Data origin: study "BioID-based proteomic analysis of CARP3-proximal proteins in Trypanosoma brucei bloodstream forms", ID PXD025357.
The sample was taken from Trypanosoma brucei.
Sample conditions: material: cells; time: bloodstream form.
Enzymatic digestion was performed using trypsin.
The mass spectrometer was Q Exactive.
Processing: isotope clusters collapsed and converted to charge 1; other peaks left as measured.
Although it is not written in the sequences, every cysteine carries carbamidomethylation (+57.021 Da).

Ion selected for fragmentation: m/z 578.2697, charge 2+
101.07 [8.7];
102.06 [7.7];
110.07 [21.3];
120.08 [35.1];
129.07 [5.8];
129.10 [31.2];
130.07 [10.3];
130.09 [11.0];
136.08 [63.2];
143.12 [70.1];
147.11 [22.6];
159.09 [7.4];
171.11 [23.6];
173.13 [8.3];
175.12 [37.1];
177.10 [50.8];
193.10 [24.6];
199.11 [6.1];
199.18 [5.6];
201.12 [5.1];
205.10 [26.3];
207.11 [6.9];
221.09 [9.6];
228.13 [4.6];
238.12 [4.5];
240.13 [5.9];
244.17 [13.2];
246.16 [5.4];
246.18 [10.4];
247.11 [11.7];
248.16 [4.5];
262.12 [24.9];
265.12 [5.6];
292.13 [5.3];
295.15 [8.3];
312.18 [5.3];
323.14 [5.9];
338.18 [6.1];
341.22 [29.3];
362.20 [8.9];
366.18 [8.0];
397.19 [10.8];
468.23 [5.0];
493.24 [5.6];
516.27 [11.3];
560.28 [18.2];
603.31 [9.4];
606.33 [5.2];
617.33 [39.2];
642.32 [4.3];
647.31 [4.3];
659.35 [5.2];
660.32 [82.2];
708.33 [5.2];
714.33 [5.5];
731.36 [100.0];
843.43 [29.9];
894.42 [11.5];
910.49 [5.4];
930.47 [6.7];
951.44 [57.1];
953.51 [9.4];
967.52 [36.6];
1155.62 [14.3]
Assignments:
731.36,y7
660.32,y6
136.08,immonium Y
951.44,y9
177.10,a2
175.12,y1
120.08,immonium F
205.10,b2
262.12,b3
193.10,internal GY-CO
110.07,immonium H
894.42,y8
516.27,y4
221.09,internal GY
603.31,y5
101.07,internal AG-CO
366.18,y7(2+)
129.07,internal AG
714.33,y7-NH3
312.18,y2
292.13,internal GYA
642.32,y6-H2O
Matches:
- GFGYAGSGFHR: 0.99
Modifications: none | Formula: C53H70N16O14 | Monoisotopic mass: 1154.5257 Da | Precursor mass error: -0.8 ppm | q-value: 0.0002 | Source protein: Peptidyl-prolyl cis-trans isomerase (Tb11.03.0250, Q387G2)